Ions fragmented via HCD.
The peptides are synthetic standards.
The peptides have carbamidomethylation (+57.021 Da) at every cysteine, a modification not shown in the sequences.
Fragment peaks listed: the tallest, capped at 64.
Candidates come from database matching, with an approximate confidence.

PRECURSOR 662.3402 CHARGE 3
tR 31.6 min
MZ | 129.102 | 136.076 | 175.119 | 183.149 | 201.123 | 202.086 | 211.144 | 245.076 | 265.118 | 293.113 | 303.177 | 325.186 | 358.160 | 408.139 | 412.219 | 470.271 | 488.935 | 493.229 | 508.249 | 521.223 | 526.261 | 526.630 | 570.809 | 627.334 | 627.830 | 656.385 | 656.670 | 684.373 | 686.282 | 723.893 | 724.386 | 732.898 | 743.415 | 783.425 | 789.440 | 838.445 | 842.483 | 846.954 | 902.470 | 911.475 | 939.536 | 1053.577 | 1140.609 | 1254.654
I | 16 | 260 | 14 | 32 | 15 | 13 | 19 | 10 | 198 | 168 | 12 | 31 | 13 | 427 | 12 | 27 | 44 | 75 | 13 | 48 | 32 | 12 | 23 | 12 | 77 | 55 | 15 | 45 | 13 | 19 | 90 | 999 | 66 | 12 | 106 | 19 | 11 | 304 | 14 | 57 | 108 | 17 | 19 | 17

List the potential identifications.
YEDLPINSNPVSPQKQR
Probability: 0.99

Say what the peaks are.
imm. Y 136.076
y1 175.119
int(LP-CO) 183.149
int(LP) 211.144
int(ED) 245.076
a2 265.118
b2 293.113
y2 303.177
int(PIN) 325.186
int(EDL) 358.160
b3 408.139
int(PINS) 412.219
y8^2+ 470.271
a4 493.229
b4 521.223
int(PINSN) 526.261
y14^3+ 526.630
y10^2+ 570.809
y11^2+ 627.830
y5 656.385
prec-NH3^3+ 656.670
y12^2+ 684.373
y13-H2O^2+ 723.893
y13-NH3^2+ 724.386
y13^2+ 732.898
y6 743.415
y14^2+ 789.440
y15-NH3^2+ 838.445
y7 842.483
y15^2+ 846.954
y16-H2O^2+ 902.470
y16^2+ 911.475
y8 939.536
y9 1053.577
y10 1140.609
y11 1254.654